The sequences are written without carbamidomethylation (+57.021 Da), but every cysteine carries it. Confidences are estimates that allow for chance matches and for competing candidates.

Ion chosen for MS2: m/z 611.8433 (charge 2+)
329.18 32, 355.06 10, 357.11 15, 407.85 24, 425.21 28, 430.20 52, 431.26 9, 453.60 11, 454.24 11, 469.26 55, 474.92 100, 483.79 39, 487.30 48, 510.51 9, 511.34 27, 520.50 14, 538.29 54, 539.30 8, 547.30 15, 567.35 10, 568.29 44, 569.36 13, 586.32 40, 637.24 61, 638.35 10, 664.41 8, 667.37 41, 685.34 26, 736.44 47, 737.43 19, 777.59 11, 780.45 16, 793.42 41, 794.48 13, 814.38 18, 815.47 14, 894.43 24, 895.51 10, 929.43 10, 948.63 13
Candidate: [Formyl]-EVPAIVVGTPGR
Conf.: 90%
Mods: formylation on the N-terminus | Elemental formula: C54H91N15O17 | Calculated mass: 1221.6717 Da | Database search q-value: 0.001 | Species: Trypanosoma cruzi | Measured neutral mass: 1221.672 Da | Order taken from the database: E1-V2, P3-A4, P10-R12
Annotated peaks: 329.18: y3 | 425.21: b4 | 430.20: y4 | 431.26: y4 M+1 | 469.26: y5-H2O | 483.79: y10²⁺ | 487.30: y5 | 538.29: b5 | 539.30: b5 M+1 | 586.32: y6 | 637.24: b6 | 638.35: b6 M+1 | 685.34: y7 | 736.44: b7 | 737.43: b7 M+1 | 780.45: y8-H2O | 793.42: b8 | 794.48: b8 M+1 | 894.43: b9 | 895.51: b9 M+1

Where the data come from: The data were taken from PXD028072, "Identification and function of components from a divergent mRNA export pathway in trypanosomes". Sample origin: Trypanosoma cruzi Dm28c. Sample conditions: strain: Dm28c; treatment: pull-down bait TcSub2. Proteins were proteolysed with trypsin. Acquisition instrument: LTQ Orbitrap XL ETD. Fragment masses are of low resolution, good to about 0.5 m/z.